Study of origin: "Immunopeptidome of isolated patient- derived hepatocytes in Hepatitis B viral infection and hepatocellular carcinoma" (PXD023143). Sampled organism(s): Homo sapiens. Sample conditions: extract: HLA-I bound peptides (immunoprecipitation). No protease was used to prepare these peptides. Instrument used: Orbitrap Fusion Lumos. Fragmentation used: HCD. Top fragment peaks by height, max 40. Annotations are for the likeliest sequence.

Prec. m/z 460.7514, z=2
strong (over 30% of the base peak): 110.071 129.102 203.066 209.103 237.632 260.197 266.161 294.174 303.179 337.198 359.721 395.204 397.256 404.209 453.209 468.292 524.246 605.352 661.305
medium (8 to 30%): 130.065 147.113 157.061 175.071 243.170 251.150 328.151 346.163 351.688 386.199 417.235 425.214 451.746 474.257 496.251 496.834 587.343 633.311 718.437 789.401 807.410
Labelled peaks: {"260.197": "y2 +KL", "397.256": "y3 +H", "468.292": "y4 +A", "605.352": "y5 +H", "303.179": "y5^2", "718.437": "y6 +L", "359.721": "y6^2", "417.235": "y7^2 +D", "203.066": "b2 +SD", "453.209": "b4 +LH", "524.246": "b5 +A", "661.305": "b6 +H", "789.401": "b7 +K", "395.204": "b7^2", "243.170": "y2-NH3", "386.199": "b7-H2O^2", "175.071": "a2", "425.214": "a4", "496.251": "a5", "633.311": "a6", "451.746": "parent-H2O^2", "209.103": "HA internal", "251.150": "LH internal", "266.161": "HK internal", "337.198": "AHK internal", "346.163": "HAH internal", "474.257": "HAHK internal", "110.071": "imm(H)"}
Suggested sequence: SDLHAHKL
Match confidence: 99%
Mods: none
Elemental formula: C40H65N13O12
Monoisotopic mass: 919.4876 Da
Error: +0.7 ppm
Explained intensity: 73%
Measured neutral mass: 919.488 Da